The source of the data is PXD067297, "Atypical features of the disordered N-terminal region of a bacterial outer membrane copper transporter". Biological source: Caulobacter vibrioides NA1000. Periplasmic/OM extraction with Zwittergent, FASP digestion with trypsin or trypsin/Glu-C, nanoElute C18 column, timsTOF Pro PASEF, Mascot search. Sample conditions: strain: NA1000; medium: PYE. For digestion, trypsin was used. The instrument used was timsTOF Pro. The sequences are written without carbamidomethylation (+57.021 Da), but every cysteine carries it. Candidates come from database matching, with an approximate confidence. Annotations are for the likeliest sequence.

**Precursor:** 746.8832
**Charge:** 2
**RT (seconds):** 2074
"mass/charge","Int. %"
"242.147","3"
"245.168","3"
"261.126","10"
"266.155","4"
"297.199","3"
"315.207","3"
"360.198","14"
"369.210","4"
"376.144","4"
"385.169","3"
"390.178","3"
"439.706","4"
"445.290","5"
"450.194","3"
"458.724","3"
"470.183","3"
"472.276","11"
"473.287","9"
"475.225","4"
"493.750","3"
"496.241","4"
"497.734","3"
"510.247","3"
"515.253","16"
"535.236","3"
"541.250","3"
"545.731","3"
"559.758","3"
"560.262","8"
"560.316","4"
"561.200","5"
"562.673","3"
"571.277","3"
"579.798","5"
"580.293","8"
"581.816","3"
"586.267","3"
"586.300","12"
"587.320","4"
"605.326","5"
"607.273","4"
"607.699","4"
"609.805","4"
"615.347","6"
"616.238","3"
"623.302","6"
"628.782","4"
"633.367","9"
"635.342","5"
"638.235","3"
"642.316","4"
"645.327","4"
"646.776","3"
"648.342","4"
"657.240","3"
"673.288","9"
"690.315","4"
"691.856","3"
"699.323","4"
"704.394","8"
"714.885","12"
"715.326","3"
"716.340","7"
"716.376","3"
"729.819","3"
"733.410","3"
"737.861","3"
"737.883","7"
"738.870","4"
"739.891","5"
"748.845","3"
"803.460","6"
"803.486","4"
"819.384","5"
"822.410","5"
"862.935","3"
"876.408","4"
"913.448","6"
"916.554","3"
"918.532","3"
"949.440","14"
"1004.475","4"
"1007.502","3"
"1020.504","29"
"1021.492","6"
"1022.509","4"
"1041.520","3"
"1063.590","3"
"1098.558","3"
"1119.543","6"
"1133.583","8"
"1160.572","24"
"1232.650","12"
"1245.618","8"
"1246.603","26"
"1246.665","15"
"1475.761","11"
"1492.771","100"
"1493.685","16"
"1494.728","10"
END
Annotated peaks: 261.13 b2, 360.20 b3, 472.28 y4, 473.29 b4, 635.34 y5, 714.89 prec-CH4SO²⁺, 737.88 prec-H2O²⁺, 1004.48 b8-NH3, 1020.50 y8, 1021.49 b8, 1133.58 y9, 1232.65 y10, 1492.77 prec
Leading candidate: LM(ox)VIQEQYPDLK
Estimated probability: 0.90
Modified residues: oxidation on M2 | Molecular formula: C67H109N15O21S | Precursor error: -8.3 ppm | Explained intensity: 33% | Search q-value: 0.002 | From protein: LemA protein (CCNA_03568, A0A0H3CDF3) | Precursor neutral mass: 1491.752 Da